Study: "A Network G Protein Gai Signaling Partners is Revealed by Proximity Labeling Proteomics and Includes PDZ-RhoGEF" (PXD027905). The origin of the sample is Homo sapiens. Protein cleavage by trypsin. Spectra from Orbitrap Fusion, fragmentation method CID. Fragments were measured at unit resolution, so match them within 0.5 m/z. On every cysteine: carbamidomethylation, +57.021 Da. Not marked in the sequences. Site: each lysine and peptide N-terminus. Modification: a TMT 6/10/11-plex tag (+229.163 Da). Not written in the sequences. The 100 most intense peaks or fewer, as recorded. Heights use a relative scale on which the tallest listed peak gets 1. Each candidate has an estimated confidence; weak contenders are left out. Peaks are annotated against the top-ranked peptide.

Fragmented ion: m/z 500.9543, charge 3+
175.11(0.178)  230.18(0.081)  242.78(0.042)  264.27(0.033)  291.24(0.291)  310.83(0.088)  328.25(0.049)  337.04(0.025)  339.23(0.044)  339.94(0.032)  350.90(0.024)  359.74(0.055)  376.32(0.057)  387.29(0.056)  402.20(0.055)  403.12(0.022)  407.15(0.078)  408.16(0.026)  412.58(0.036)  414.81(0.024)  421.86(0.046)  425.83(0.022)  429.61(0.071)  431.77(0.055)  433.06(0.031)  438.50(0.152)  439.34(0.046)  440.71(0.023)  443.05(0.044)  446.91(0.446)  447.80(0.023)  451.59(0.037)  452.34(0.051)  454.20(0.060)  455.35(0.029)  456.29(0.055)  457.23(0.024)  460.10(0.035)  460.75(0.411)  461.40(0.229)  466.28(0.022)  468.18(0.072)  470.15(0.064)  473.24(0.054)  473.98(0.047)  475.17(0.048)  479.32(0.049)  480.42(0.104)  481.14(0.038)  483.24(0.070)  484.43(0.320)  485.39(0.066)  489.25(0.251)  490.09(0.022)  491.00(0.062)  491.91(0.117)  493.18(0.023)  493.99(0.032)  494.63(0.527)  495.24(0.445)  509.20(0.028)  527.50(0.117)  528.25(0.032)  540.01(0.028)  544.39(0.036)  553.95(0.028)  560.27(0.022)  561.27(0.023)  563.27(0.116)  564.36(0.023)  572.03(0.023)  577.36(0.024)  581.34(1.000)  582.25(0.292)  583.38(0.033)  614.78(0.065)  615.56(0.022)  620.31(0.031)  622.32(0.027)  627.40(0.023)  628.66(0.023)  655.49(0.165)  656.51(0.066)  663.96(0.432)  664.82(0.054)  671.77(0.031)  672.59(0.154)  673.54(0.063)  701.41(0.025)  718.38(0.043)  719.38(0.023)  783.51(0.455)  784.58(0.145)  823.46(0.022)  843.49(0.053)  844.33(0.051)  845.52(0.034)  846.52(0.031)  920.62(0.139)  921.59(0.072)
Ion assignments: 175.11 (y1 +R), 387.29 (y3 +PD), 484.43 (y4 +P), 581.34 (y5 +P), 291.24 (y5 2+), 718.38 (y6 +H), 527.50 (b3 +LLA), 655.49 (b4 +Q), 783.51 (b5 +Q), 920.62 (b6 +H), 460.75 (b6 2+), 663.96 (b10 2+), 466.28 (y4-H2O), 495.24 (precursor-H2O 3+), 485.39 (y4 isotope), 582.25 (y5 isotope), 656.51 (b4 isotope), 719.38 (y6 isotope), 784.58 (b5 isotope), 921.59 (b6 isotope)
First choice: LLAQQHPPPDR (99%)
Formula: C64[13C]4H110N19[15N]O18; Theoretical neutral mass: 1499.8412 Da; Mass error: -0.1 ppm; Explained intensity: 49%; Bonds covered: 7 of 10; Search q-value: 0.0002; Taxon: Homo sapiens